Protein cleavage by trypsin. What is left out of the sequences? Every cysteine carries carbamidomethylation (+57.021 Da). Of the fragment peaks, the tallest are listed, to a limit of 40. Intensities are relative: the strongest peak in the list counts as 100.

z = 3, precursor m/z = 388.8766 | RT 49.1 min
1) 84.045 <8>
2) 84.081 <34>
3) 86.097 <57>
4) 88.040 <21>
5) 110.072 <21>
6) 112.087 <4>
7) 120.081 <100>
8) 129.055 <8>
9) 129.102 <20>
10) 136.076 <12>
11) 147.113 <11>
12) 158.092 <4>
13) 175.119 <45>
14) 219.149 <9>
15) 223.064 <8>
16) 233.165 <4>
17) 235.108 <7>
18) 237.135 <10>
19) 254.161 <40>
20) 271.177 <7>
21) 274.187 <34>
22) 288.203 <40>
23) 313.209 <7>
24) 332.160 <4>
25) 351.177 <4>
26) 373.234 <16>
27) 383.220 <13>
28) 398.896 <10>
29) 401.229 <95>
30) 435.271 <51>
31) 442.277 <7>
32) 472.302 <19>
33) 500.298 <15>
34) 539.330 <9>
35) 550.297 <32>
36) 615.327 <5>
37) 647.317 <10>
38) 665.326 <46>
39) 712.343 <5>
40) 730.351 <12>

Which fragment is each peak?
175.119 -> y1 +R; 288.203 -> y2 +I; 435.271 -> y3 +F; 550.297 -> y4 +D; 665.326 -> y5 +D; 254.161 -> b2 +RP; 401.229 -> b3 +F; 500.298 -> b4 +V; 615.327 -> b5 +D; 730.351 -> b6 +D; 158.092 -> y1-17; 271.177 -> y2-17; 647.317 -> y5-18; 237.135 -> b2-17; 383.220 -> b3-18; 712.343 -> b6-18; 373.234 -> a3; 472.302 -> a4; 86.097 -> immonium L/I; 88.040 -> immonium D; 112.087 -> immonium R-17; 120.081 -> immonium F

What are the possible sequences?
RPFVDDFIR
Confidence in the match: very strong, 99%
Alternative assignments: none found

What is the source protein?
Putative proteasome inhibitor (G4VGG1), residues 203 to 211.